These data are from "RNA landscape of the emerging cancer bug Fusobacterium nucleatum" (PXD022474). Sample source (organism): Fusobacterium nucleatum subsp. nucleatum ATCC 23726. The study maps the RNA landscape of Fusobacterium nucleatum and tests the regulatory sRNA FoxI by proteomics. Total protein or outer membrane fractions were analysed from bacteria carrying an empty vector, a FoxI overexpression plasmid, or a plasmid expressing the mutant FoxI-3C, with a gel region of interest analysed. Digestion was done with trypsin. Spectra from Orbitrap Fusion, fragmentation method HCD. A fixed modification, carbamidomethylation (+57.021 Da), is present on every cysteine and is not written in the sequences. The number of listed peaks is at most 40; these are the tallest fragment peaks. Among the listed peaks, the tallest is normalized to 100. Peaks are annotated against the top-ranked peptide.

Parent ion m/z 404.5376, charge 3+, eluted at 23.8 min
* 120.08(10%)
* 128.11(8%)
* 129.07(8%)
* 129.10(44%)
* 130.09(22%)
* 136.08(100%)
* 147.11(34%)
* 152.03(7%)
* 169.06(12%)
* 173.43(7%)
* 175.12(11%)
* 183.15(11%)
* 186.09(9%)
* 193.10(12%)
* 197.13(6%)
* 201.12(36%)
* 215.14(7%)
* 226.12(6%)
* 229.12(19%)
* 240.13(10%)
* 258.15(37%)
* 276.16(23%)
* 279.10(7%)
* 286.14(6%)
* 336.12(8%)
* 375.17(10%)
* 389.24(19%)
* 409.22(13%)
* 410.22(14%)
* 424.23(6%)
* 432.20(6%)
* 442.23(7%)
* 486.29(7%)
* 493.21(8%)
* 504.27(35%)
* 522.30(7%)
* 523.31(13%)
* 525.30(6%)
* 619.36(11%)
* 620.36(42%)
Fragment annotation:
147.11: y1
276.16: y2
389.24: y3
504.27: y4
375.17: b3
129.10: y1-H2O
130.09: y1-NH3
258.15: y2-H2O
201.12: int DL-CO
229.12: int DL
279.10: int YD
286.14: int DLG
336.12: int GYD
136.08: immonium Y
Match: MKDLGYDLEK, secure
Mods: none; Precursor error: +0.5 ppm; Intensity explained: 60%; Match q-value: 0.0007; Source protein: DNA-directed RNA polymerase subunit alpha (rpoA, Q8RE44); Position in protein: 312-321; Species: Fusobacterium nucleatum; Observed mass: 1210.591 Da